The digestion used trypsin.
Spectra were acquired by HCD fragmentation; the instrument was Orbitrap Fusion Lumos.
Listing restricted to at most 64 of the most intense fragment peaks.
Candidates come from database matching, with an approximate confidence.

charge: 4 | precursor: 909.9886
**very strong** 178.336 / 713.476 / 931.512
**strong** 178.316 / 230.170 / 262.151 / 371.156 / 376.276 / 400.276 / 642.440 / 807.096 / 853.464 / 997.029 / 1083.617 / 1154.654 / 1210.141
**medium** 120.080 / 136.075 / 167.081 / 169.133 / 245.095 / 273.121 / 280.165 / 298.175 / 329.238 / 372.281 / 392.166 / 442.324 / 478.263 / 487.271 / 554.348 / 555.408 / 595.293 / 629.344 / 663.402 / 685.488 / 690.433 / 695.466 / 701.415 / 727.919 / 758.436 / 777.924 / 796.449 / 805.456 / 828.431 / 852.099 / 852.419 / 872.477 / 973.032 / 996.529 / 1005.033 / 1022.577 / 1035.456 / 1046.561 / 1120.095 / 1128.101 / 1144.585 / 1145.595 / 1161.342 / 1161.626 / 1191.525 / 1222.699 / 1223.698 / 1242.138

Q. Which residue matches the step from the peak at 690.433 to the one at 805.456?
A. Difference 115.023, in line with aspartate (D) (residue mass 115.027).

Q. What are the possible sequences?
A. (tmt)-VIISAPSADAPM(ox)FVMGVNHEK(tmt)YDNSLK(tmt) - 0.90; or (tmt)-VIISAPSADAPMFVM(ox)GVNHEK(tmt)YDNSLK(tmt) - 0.05
Too few site-determining ions to place the modification firmly.

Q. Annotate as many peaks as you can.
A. {"b5": 713.476, "y12++": 931.512, "b10": 1154.654, "tag ion": 230.170, "int PSAD": 371.156, "y13++": 997.029, "y10++": 853.464, "b4": 642.440, "y17-CH4SO++": 1210.141, "b9": 1083.617, "y1": 376.276, "y17++": 1242.138, "y17+++": 828.431, "y14++": 1046.561, "b5-H2O": 695.466, "b3": 555.408, "y4": 690.433, "b1": 329.238, "b2": 442.324, "y15++": 1120.095, "F immonium": 120.080, "y9++": 796.449, "int PM(ox)": 245.095, "y5": 805.456, "y8++": 727.919, "y18+++": 852.099, "Y immonium": 136.075, "y7++": 663.402, "int PM(ox)F": 392.166}

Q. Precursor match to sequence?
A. The theoretical m/z is 909.9898, which gives an error of -1.3 ppm.

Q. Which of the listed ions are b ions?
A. b1, b2, b3, b4, b5, b9 and b10.

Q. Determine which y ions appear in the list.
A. y1, y4, y5, y7, y8, y9, y10, y12, y13, y14, y15, y17 and y18.

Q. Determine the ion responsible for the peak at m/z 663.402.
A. Peak at m/z 663.402, assigned y7++: the last 7 residues (KYDNSLK), charge 2+.